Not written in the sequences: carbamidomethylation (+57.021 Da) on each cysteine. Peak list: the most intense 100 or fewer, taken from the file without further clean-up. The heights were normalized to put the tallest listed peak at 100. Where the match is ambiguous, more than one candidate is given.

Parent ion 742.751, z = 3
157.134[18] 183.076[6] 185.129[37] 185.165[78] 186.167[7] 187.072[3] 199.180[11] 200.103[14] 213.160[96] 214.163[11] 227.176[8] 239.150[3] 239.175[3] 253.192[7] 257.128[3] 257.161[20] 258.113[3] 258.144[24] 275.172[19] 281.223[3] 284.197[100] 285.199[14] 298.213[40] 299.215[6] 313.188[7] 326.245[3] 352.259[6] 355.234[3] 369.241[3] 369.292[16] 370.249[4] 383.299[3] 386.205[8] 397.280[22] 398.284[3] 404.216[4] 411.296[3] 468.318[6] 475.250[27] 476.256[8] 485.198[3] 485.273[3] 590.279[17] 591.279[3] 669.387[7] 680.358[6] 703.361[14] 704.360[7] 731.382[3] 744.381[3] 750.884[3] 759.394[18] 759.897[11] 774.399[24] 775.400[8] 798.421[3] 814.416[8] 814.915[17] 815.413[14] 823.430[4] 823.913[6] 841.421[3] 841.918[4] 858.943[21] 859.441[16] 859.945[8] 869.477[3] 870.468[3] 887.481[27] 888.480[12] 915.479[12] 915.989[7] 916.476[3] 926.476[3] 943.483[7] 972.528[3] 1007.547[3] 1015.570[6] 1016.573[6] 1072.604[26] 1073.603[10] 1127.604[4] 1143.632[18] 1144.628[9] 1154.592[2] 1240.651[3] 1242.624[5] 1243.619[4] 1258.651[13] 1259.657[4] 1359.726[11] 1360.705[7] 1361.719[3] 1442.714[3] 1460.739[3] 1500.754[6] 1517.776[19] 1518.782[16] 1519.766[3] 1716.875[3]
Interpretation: VLALIAQATGDASKLALDAEQK (secure)
Modified residues: none | Elemental formula: C97H168N26O33 | Monoisotopic mass: 2225.2267 Da | Matched intensity: 78% | Bond coverage: 14 of 21 | From protein: Mucoidy inhibitor MuiA family protein (SAMN04488557_0880, A0A1I7MZW5) | Protein positions: 161-182 | Observed mass: 2225.231 Da | Order not fixed by the main ion series: V1-L2, A8-S13, Q21-K22
Explained peaks: 157.13 internal-LA-CO | 185.13 internal-LA | 185.17 a(2) | 186.17 a(2) M+1 | 187.07 internal-DA | 199.18 internal-LI-CO | 200.10 internal-AQ | 213.16 b(2) | 214.16 b(2) M+1 | 227.18 internal-LI | 257.16 y(2)-H2O | 258.14 y(2)-NH3 | 275.17 y(2) | 284.20 b(3) | 285.20 b(3) M+1 | 298.21 internal-LAL | 299.22 internal-LAL M+1 | 313.19 internal-IAQ | 386.21 y(3)-H2O | 397.28 b(4) | 398.28 b(4) M+1 | 404.22 y(3) | 411.30 internal-LALI | 475.25 y(4) | 476.26 y(4) M+1 | 590.28 y(5) | 591.28 y(5) M+1 | 703.36 y(6) | 704.36 y(6) M+1 | 750.88 y(15)-NH3++ | 759.39 y(15)++ | 759.90 y(15)++ M+1 | 774.40 y(7) | 775.40 y(7) M+1 | 814.42 y(16)-H2O++ | 814.92 y(16)-NH3++ | 815.41 y(16)-NH3++ M+1 | 823.43 y(16)++ | 858.94 y(17)++ | 859.44 y(17)++ M+1 | 859.95 y(17)++ M+2 | 869.48 y(8)-H2O | 887.48 y(8) | 888.48 y(8) M+1 | 915.48 y(18)++ | 915.99 y(18)++ M+1 | 1007.55 y(20)++ | 1015.57 y(9) | 1016.57 y(9) M+1 | 1500.75 y(15)-NH3 | 1517.78 y(15) | 1518.78 y(15) M+1 | 1716.88 y(17)

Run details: Sample organism: Hyphomicrobium sp. MC8b. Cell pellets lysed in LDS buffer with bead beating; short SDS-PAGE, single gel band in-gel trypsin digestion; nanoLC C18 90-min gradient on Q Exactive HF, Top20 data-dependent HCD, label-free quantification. Sample details: strain: MC8b; material: cells; medium: mineral minimal medium; time: exponential phase; genome: PRJEB40967. Peptides were produced with trypsin as the protease. The experiment used Q Exactive HF as its mass spectrometer.